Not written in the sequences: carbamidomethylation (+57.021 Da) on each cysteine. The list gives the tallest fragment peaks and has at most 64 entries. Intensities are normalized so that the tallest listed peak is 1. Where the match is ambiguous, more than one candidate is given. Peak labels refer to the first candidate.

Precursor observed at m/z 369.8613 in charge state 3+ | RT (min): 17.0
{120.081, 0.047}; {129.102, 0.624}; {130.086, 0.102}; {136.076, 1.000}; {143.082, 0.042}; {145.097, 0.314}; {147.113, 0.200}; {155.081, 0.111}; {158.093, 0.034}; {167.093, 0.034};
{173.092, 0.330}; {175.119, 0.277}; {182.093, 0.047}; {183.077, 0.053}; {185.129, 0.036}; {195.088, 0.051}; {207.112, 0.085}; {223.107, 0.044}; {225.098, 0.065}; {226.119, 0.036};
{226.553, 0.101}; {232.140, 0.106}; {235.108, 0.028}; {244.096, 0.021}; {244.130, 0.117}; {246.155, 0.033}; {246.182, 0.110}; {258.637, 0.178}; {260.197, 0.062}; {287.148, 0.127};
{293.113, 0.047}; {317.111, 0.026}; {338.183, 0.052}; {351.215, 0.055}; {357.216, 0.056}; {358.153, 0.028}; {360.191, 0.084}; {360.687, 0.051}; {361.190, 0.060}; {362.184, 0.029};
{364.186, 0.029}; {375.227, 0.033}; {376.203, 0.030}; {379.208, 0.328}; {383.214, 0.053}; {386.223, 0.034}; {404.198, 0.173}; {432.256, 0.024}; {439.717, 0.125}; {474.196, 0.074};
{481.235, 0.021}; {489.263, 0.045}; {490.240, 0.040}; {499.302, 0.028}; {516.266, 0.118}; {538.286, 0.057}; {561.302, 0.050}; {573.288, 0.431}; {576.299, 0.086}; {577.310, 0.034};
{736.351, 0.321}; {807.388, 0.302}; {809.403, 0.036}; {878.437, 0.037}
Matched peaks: y1 at 175.119, y2 at 232.140, y3 at 379.208, y4 at 516.266, y4++ at 258.637, y5 at 573.288, y5++ at 287.148, y6 at 736.351, y7 at 807.388, y7++ at 404.198, y8++ at 439.717, y9++ at 490.240, y1-NH3 at 158.093, y3-NH3 at 362.184, y9-H2O++ at 481.235, precursor-NH3+++ at 364.186, int AA at 143.082, int TA-CO at 145.097, int TA-H2O at 155.081, int GH-CO at 167.093, int TA at 173.092, int GH at 195.088, int AY-CO at 207.112, int TAA-H2O at 226.119, int AY at 235.108, int TAA at 244.130, int YGH at 358.153, imm. F at 120.081, imm. Y at 136.076
Proposed peptide: KTAAYGHFGR
Assignment confidence: 99%
Matched intensity: 66% | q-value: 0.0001 | From protein: S-adenosylmethionine synthase (metK, H9UAG0) | Measured neutral mass: 1106.562 Da | Stretches of unproven order: none

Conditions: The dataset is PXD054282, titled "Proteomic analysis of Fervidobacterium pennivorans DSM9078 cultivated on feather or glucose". The sample under study is from Fervidobacterium pennivorans DSM 9078. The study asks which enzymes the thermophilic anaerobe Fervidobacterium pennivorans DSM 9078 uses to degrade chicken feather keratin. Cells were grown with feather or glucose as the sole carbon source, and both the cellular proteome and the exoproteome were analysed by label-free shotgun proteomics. Conditions of this sample: strain: DSM 9078; genome: CP003260. Protease used: trypsin. Data were collected on Orbitrap Exploris 480.